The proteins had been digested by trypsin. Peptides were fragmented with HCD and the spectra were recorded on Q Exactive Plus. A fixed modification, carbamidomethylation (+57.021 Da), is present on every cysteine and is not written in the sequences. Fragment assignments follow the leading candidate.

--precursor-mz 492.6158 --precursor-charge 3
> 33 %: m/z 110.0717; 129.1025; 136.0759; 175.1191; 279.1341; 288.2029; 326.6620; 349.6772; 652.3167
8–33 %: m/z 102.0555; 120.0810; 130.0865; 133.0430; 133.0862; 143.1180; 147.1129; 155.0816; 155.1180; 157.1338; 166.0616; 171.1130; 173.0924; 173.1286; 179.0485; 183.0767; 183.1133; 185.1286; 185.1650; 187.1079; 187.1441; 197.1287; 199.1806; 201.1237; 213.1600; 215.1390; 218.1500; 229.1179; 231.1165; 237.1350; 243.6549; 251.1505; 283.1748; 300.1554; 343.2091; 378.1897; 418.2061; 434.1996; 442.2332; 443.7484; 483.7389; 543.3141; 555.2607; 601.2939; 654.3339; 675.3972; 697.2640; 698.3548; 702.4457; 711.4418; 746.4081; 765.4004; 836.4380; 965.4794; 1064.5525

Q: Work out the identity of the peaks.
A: 102.06 imm. E, 110.07 imm. H, 175.12 y1, 183.11 b2-NH3, 300.16 internal VEA, 326.66 y5^2+, 418.21 y3, 555.26 y4, 652.32 y5, 711.44 b7, 765.40 y6, 836.44 y7, 965.48 y8, 1064.55 y9

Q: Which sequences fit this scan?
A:
1. KAVIVEALPHNER - very strong

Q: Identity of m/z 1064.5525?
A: m/z 1064.5525, ion y9, the last 9 residues (VEALPHNER), charge 1+.